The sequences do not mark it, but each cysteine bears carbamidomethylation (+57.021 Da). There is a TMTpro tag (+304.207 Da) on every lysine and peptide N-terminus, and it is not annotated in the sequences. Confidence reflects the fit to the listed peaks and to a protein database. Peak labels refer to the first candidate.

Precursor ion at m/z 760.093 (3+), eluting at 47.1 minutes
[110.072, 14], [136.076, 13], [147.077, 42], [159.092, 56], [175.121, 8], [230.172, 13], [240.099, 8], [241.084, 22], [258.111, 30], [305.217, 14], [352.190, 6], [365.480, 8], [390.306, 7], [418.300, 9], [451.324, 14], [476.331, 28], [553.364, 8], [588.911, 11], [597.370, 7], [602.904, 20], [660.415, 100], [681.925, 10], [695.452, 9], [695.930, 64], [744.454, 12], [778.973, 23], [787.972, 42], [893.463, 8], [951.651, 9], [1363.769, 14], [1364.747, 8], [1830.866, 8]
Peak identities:
147.08 y1
418.30 b1
951.65 b3
476.33 b3++
553.36 b5++
602.90 b6++
660.42 b7++
695.93 b8++
744.45 b9++
787.97 b10++
258.11 y2-H2O
778.97 b10-H2O++
390.31 a1
159.09 Imm-W
305.22 intact tag
First choice: LKTPGVDAPSWLEEQ
Confidence in the match: 0.99
Mods: only the fixed ones | Intensity explained: 72% | Bond coverage: 9 of 14 | Residues the ladder does not order: K2-T3, P4-G5, W11-E14

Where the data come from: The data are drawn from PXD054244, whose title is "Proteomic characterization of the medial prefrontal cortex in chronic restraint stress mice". Species sampled: Mus musculus. Recorded for this sample: material: medial prefrontal cortex. The peptides come from proteins digested with trypsin. The mass spectrometer used for acquisition was Orbitrap Fusion Lumos.